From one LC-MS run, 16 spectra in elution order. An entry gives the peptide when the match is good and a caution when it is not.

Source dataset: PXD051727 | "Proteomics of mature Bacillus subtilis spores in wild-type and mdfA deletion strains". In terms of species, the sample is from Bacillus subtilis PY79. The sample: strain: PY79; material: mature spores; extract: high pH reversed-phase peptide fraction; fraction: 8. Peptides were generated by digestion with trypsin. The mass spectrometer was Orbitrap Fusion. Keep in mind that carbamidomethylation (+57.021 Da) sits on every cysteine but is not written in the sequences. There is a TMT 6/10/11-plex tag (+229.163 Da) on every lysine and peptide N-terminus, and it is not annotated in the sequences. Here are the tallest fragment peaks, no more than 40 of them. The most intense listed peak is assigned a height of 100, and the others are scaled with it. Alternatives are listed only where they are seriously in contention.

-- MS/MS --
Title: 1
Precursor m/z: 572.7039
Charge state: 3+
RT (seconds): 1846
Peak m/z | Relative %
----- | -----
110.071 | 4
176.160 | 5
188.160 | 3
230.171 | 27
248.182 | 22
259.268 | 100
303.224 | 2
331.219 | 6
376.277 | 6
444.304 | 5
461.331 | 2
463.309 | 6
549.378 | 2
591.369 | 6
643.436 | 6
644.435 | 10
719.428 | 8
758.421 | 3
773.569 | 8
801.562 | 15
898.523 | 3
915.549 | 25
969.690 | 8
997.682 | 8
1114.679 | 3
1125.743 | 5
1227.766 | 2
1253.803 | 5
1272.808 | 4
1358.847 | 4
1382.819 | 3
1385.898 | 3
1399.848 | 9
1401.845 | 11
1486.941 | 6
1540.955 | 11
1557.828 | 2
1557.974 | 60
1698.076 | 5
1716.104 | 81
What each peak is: y1 376.277, y2 463.309, y3 591.369, y4 719.428, y6 915.549, y7 1272.808, y8 1385.898, b1 331.219, b2 444.304, b3 801.562, b5 997.682, b6 1125.743, b7 1253.803, y6-17 898.523, a1 303.224, a3 773.569, a5 969.690, precursor 1716.104, tag ion 230.171
Call: TLKPVQQSK 99%

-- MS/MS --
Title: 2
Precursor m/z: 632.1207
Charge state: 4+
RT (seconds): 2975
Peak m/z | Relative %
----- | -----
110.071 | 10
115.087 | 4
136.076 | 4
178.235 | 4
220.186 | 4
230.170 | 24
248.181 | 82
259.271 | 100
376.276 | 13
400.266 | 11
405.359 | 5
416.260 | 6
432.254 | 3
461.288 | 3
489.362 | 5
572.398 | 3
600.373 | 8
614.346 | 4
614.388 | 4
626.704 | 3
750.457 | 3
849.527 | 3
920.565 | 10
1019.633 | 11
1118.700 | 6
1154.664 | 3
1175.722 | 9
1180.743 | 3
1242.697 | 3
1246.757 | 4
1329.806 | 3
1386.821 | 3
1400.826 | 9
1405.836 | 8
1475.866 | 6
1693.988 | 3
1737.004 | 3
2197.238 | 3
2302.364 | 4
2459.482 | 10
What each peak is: y1 376.276, y2 489.362, b5 750.457, b6 849.527, b7 920.565, b8 1019.633, b9 1118.700, b10 1175.722, b11 1246.757, b11^3 416.260, b14 1475.866, y3-64 572.398, b12-18 1329.806, b13-18 1386.821, immonium H 110.071, tag ion 230.170
Call: GRGLHVAVVGATGAVGQQM[Oxidation]LK isolated at M+2 95%

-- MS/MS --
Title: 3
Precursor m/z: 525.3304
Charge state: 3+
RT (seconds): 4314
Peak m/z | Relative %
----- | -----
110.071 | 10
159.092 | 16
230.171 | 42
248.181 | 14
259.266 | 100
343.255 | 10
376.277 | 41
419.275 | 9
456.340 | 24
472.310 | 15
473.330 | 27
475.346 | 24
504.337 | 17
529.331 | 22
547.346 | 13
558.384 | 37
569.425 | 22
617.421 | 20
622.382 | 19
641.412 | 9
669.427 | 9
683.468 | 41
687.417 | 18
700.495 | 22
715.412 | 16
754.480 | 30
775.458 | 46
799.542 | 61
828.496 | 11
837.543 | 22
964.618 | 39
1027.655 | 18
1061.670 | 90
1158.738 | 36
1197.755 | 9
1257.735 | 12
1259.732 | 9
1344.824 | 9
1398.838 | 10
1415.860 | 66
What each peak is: y1 376.277, y2 473.330, y5 799.542, y7 1027.655, y9 1197.755, b3 547.346, b5 775.458, y4-17 669.427, b3-18 529.331, tag ion 230.171
Call: FGLLDIGRPK 99%

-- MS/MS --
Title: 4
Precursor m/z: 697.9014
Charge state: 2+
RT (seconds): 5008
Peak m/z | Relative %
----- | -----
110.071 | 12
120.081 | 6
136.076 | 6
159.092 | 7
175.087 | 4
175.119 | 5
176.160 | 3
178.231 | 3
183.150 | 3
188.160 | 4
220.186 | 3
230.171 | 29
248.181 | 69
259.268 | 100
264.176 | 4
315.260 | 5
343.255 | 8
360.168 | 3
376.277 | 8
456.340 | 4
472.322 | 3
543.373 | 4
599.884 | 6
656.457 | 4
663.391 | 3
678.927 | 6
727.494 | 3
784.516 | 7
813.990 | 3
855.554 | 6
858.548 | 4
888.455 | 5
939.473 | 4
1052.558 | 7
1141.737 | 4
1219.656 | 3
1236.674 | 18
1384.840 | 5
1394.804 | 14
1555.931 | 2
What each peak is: y1 175.119, y8 939.473, y9 1052.558, b1 343.255, b2 456.340, b3 543.373, b4 656.457, b5 727.494, b6 784.516, b7 855.554, y2-17 360.168, a1 315.260, precursor 1394.804, immonium Y 136.076, immonium W 159.092, tag ion 230.171
Call: LLSLAGAYW[Oxidation]R 75%

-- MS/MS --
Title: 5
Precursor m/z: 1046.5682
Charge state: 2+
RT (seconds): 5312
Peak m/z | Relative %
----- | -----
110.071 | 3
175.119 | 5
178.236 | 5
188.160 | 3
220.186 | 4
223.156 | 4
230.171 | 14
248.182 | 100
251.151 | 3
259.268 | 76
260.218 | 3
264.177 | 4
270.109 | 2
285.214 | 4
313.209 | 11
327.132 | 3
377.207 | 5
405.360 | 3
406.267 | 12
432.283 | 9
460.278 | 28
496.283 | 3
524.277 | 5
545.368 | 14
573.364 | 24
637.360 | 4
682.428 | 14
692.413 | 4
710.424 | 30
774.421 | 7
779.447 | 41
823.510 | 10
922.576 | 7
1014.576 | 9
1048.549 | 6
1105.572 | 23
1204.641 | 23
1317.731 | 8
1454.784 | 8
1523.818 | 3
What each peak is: y1 175.119, y6 692.413, y7 779.447, y10 1048.549, y11 1105.572, y12 1204.641, y13 1317.731, y14 1454.784, b1 377.207, b2 524.277, b3 637.360, b4 774.421, b2-64 460.278, b3-64 573.364, b4-64 710.424, b5-64 823.510, b6-64 922.576, a2 496.283, internal PGD 270.109, internal GPGD 327.132, immonium H 110.071, tag ion 230.171
Call: M[Oxidation]FIHIVGPGDSLFSIGR isolated at M+1 99%

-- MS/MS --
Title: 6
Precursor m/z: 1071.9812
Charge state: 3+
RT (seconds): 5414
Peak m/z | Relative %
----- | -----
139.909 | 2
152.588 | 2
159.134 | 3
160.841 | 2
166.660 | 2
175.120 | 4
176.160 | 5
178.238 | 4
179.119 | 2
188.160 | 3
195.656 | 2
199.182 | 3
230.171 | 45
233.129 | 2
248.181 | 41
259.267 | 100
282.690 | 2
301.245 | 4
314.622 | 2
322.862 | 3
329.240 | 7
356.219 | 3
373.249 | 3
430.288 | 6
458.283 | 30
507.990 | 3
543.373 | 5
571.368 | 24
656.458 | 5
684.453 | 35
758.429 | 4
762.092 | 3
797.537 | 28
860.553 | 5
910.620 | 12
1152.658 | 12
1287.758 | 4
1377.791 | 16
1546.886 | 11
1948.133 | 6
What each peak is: y1 175.120, y5 860.553, y9 1377.791, b1 329.240, b2 458.283, b3 571.368, b4 684.453, b5 797.537, b6 910.620, a1 301.245, a2 430.288, a3 543.373, a4 656.458, internal EII 356.219, internal PSESK 758.429, tag ion 230.171
Call: VEIIILPSESKPAPWFSQTVKR isolated at M+1 90%

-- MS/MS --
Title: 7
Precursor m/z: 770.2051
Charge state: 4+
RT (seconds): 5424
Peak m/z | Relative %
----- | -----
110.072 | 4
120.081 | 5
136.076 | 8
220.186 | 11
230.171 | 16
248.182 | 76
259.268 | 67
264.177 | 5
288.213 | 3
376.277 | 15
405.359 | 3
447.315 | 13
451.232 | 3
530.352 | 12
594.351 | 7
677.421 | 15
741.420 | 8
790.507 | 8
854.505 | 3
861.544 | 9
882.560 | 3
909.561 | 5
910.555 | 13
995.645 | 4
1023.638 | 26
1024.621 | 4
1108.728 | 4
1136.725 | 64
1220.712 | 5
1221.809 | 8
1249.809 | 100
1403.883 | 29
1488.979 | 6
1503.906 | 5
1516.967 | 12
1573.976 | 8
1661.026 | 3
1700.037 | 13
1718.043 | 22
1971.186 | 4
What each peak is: y1 376.277, y2 447.315, y3 594.351, y4 741.420, y5 854.505, b4 910.555, b5 1023.638, b6 1136.725, b7 1249.809, b9 1403.883, b10 1516.967, b11 1573.976, b12 1661.026, b13 1718.043, y3-64 530.352, y4-64 677.421, y5-64 790.507, y6-64 861.544, b13-18 1700.037, b16-18 1971.186, a4 882.560, a5 995.645, a6 1108.728, a7 1221.809, a10 1488.979, immonium H 110.072, immonium F 120.081, immonium Y 136.076, tag ion 230.171
Call: KGEHLLIPGIGSGVATYALFM[Oxidation]AK isolated at M+1 99%

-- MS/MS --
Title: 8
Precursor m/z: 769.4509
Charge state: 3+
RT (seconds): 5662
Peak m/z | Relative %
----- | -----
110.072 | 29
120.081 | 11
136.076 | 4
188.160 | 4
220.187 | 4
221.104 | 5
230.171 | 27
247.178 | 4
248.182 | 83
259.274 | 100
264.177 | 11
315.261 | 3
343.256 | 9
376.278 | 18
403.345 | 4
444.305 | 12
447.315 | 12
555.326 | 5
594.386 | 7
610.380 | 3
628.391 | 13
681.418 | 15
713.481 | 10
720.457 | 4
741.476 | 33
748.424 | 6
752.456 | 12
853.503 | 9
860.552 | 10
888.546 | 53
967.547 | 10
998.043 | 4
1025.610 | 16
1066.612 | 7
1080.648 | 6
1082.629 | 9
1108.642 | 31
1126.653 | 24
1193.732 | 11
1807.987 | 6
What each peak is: y1 376.278, y2 447.315, y3 594.386, y4 681.418, y5 752.456, y6 853.503, y7 967.547, y8 1066.612, b1 343.256, b2 444.305, b4 628.391, b5 741.476, b6 888.546, b7 1025.610, b8 1126.653, b4-18 610.380, b8-18 1108.642, a1 315.261, a5 713.481, a6 860.552, immonium H 110.072, immonium F 120.081, tag ion 230.171
Call: LTPSLFHTIVNTASFAK isolated at M+1 99%

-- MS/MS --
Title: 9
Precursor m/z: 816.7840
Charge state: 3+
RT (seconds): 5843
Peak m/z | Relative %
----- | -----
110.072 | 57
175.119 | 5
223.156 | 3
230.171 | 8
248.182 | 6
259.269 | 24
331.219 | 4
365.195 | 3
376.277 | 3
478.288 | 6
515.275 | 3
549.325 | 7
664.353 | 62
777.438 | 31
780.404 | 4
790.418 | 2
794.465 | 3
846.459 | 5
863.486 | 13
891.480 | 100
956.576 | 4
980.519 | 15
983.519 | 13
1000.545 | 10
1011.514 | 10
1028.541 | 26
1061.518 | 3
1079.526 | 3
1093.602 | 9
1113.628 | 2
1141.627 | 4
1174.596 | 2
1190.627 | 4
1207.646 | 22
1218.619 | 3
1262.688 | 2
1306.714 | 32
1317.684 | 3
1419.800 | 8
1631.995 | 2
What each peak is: y1 175.119, y6 780.404, y8 980.519, y9 1093.602, y10 1207.646, y11 1306.714, y12 1419.800, b1 331.219, b2 478.288, b3 549.325, b4 664.353, b5 777.438, b6 891.480, b7 1028.541, b8 1141.627, y10-17 1190.627, b7-17 1011.514, a6 863.486, a7 1000.545, a8 1113.628, internal LNH 365.195, immonium H 110.072, tag ion 230.171
Call: TFADLNHIVNLSLQQTFTR isolated at M+1 99%

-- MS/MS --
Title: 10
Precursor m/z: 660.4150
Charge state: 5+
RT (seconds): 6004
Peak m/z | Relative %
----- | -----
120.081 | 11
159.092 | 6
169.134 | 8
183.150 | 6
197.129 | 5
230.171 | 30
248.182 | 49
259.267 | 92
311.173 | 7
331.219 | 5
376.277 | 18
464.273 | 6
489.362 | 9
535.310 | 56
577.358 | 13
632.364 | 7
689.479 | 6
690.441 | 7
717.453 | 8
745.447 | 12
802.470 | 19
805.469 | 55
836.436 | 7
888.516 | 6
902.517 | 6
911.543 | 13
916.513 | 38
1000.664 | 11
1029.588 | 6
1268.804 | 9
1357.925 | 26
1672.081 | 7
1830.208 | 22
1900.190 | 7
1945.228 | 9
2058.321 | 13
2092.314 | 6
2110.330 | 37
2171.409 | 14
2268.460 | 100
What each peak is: y1 376.277, y2 489.362, y4 689.479, y7 1000.664, y8 1357.925, y10 1830.208, y11 1945.228, y12 2058.321, y13 2171.409, y14 2268.460, b1 331.219, b3 535.310, b4 632.364, b5 745.447, b6 802.470, b7 916.513, b8 1029.588, a5 717.453, a7 888.516, internal PLIDKD 911.543, immonium F 120.081, tag ion 230.171
Call: TFGPLGNLPLIDKDKPTLSLIK isolated at M+1 99%

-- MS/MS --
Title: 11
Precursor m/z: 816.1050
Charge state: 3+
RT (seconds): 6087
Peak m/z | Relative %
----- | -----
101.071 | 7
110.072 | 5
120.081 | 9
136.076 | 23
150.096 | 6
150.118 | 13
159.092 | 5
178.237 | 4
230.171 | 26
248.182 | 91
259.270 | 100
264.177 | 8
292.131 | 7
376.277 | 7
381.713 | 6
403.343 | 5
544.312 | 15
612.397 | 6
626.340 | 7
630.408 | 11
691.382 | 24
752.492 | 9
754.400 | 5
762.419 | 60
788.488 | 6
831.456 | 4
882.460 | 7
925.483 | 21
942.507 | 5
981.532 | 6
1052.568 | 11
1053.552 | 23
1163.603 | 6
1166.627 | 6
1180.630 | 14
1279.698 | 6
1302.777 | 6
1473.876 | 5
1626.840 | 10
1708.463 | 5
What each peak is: y5 626.340, y6 754.400, y7 882.460, y8 981.532, y9 1052.568, y10 1180.630, y11 1279.698, b2 544.312, b3 691.382, b4 762.419, b5 925.483, b6 1053.552, b7 1166.627, y10-17 1163.603, y16-18^2 942.507, internal YQ 292.131, immonium Q 101.071, immonium H 110.072, immonium F 120.081, immonium Y 136.076, immonium W 159.092, tag ion 230.171
Call: WQFAYQLVQAVQQHNLSR isolated at M+1 99%

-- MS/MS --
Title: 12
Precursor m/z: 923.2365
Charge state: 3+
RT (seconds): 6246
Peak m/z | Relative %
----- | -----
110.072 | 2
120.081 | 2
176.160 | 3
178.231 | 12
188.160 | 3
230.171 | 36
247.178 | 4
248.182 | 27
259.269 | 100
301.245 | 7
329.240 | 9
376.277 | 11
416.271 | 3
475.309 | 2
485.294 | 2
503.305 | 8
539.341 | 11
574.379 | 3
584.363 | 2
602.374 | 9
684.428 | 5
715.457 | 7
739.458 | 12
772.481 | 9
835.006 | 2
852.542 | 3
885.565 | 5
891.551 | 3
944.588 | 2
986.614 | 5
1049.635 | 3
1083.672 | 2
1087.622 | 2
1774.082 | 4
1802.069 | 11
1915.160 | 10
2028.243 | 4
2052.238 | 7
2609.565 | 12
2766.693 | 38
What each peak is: y1 376.277, y2 539.341, y4 739.458, y5 852.542, y14 2052.238, b1 329.240, b2 416.271, b3 503.305, b4 602.374, b5 715.457, b6 772.481, b7 885.565, b8 986.614, b13 1802.069, b14 1915.160, b15 2028.243, b3-18 485.294, b4-18 584.363, b16-17^2 1049.635, a1 301.245, a3 475.309, a4 574.379, a13 1774.082, precursor 2766.693, tag ion 230.171
Call: VSSVLGLTISKEELISIYK isolated at M+1 99%

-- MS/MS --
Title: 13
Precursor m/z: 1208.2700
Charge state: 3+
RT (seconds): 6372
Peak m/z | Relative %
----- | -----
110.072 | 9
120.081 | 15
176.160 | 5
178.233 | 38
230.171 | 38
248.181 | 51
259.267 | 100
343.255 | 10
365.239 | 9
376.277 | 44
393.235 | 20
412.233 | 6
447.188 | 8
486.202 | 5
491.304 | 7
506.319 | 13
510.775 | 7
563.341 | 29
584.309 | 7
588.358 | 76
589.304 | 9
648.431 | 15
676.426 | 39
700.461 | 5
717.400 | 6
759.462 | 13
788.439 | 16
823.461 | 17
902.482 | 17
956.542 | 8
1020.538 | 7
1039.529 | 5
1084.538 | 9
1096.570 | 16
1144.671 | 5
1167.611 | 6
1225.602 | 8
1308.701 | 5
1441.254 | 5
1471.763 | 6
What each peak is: y1 376.277, y2 491.304, y3 588.358, y4 717.400, y5 788.439, y6 902.482, y8 1096.570, y9 1225.602, b1 393.235, b2 506.319, b3 563.341, b4 676.426, b5 823.461, b5-64 759.462, a1 365.239, a4 648.431, immonium H 110.072, immonium F 120.081, tag ion 230.171
Call: YIGIM[Oxidation]MN[Deamidated]FFGVPSFEGIFVEGHNAEPDK isolated at M+2 45%; alternatively YIGIM[Oxidation]MNFFGVPSFEGIFVEGHNAEPDK isolated at M+3 45%
A deamidated peptide is hard to tell from a heavier isotope of the unmodified one.

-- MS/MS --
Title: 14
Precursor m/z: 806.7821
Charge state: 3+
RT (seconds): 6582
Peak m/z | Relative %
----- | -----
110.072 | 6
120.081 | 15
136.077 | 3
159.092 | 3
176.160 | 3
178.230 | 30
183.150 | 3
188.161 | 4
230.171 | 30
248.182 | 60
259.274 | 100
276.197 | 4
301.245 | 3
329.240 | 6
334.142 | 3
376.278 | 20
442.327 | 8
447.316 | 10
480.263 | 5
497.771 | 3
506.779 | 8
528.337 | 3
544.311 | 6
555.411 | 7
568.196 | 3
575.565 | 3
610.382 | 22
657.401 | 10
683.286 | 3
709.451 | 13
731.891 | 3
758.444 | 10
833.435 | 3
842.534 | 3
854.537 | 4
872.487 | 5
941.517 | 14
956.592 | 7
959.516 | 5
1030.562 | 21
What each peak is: y1 376.278, y2 447.316, y3 610.382, y4 709.451, b2 544.311, b3 657.401, b4 758.444, b5 872.487, b6 959.516, b7 1030.562, b6-18 941.517, internal FAD 334.142, immonium F 120.081, immonium Y 136.077, immonium W 159.092, tag ion 230.171
Call: QWITNSAFADVFVVYAK isolated at M+1 99%

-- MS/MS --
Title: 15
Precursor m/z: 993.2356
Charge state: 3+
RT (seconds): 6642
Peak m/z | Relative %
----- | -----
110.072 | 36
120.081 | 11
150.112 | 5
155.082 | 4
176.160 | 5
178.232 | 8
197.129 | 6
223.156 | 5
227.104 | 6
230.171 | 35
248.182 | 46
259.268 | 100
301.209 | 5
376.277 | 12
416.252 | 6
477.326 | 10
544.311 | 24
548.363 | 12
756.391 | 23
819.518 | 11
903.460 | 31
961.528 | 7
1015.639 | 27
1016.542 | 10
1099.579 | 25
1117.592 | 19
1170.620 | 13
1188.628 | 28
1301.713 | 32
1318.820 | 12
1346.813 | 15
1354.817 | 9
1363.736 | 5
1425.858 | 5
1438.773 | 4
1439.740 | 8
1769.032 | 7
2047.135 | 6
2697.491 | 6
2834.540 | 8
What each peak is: y1 376.277, y2 477.326, y3 548.363, y6 819.518, y8 1015.639, y11 1354.817, y12 1425.858, b1 416.252, b2 544.311, b4 756.391, b5 903.460, b6 1016.542, b7 1117.592, b8 1188.628, b9 1301.713, b10 1438.773, b7-18 1099.579, b8-18 1170.620, internal PV 197.129, internal PE 227.104, immonium H 110.072, immonium F 120.081, tag ion 230.171
Call: WQPDFITALHIAPELPVGTIATK isolated at M+1 99%

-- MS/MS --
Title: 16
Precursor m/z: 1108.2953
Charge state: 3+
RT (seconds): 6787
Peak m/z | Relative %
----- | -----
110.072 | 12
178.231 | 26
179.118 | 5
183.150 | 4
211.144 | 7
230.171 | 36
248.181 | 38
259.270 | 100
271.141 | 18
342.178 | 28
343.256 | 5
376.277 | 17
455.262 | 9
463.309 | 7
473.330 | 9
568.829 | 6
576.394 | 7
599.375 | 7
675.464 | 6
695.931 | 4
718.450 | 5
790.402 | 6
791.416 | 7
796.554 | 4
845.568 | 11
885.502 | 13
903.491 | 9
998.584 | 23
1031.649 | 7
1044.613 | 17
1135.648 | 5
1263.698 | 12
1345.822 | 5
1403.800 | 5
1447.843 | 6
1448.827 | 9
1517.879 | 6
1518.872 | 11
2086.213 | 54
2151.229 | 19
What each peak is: y1 376.277, y2 463.309, y3 576.394, y4 675.464, y6 845.568, y7 1031.649, b1 343.256, b3 599.375, b6 885.502, b7 998.584, b8 1135.648, b9 1263.698, immonium H 110.072, tag ion 230.171
Call: IQQTANLHQVTGPN[Deamidated]LFQAVWGIVLSK isolated at M+1 60%; alternatively IQQTANLHQVTGPNLFQ[Deamidated]AVWGIVLSK isolated at M+1 15%; alternatively IQQTANLHQVTGPNLFQAVWGIVLSK isolated at M+2 10%
A deamidated peptide is hard to tell from a heavier isotope of the unmodified one.